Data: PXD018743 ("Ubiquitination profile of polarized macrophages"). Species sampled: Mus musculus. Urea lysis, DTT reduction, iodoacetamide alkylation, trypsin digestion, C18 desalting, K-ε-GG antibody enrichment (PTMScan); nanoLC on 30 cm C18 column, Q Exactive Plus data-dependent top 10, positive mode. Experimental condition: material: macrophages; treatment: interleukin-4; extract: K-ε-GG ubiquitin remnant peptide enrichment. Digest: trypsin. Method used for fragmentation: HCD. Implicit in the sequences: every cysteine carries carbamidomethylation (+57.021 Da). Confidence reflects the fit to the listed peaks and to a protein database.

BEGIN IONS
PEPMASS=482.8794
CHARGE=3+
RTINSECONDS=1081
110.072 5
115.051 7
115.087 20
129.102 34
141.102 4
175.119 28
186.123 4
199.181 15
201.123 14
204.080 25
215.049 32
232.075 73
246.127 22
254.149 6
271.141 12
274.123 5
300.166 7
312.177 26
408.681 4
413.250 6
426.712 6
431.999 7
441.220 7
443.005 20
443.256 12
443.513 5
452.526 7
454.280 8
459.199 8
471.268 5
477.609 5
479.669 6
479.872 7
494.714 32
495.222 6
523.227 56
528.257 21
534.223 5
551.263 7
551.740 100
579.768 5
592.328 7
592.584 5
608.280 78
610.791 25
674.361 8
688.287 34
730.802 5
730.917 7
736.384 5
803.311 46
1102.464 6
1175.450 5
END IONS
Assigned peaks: y1 = 175.119, y2 = 312.177, y3 = 441.220, y4 = 528.257, y5 = 688.287, y6 = 803.311, y7++ = 523.227, y8 = 1102.464, y8++ = 551.740, y9++ = 608.280, y10+++ = 459.199, b2 = 232.075, a2 = 204.080, int CI-CO = 246.127, int CI = 274.123, int GK(+114.04) = 300.166, int IGK(+114.04) = 413.250, H immonium = 110.072
Candidates, best first:
1. ACIGK(+114.04)DCSEHR: very strong, 99%
Mods: a diglycine remnant of ubiquitin on K5; Matched intensity: 60%; Backbone bonds with an ion: 10 of 10; From protein: Probable helicase senataxin (Setx, A2AKX3); Position in protein: 1027-1037; Precursor neutral mass: 1445.616 Da